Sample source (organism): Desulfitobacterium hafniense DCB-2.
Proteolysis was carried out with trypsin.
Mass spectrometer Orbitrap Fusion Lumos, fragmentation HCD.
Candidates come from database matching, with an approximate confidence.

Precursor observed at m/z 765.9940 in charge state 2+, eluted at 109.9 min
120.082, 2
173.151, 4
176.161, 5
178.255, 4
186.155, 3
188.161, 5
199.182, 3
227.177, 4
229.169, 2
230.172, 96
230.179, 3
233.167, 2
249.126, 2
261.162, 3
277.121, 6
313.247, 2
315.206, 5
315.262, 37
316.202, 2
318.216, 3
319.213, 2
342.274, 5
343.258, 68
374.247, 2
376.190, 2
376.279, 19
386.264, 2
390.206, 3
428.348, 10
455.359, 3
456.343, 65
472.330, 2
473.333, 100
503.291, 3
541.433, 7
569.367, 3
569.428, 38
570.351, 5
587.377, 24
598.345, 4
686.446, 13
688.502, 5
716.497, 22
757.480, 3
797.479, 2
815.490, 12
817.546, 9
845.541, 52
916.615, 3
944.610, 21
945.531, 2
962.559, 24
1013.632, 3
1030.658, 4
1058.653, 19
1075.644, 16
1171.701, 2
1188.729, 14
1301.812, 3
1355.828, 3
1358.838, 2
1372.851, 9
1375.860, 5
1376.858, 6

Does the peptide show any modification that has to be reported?
Yes. Mods: a TMT 6/10/11-plex tag on the N-terminus and a TMT 6/10/11-plex tag on K9.

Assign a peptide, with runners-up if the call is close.
(tmt)-IIIFEVNPK(tmt)
Probability: 0.99

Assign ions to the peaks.
immonium F 120.082
int II-CO 199.182
int II 227.177
whole tag 230.172
int IF-CO 233.167
int FE-CO 249.126
int IF 261.162
int FE 277.121
a1 315.262
b1 343.258
int IIF 374.247
int FEV 376.190
y1 376.279
int IFE 390.206
a2 428.348
b2 456.343
y2 473.333
int IIFE 503.291
a3 541.433
y3-H2O 569.367
b3 569.428
y3-NH3 570.351
y3 587.377
y4 686.446
a4 688.502
b4 716.497
precursor-NH3 2+ 757.480
y5-H2O 797.479
y5 815.490
a5 817.546
b5 845.541
a6 916.615
b6 944.610
y6-NH3 945.531
y6 962.559
a7 1030.658
b7 1058.653
y7 1075.644
y8-NH3 1171.701
y8 1188.729

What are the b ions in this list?
b1, b2, b3, b4, b5, b6 and b7.

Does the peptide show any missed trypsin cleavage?
None were missed.

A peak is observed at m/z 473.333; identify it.
At m/z 473.333 the ion is y2, which denotes the last 2 residues (PK), charge 1+.

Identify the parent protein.
Probable butyrate:acetyl-CoA coenzyme A-transferase (Dhaf_2858, B8FXG2), residues 151 to 159.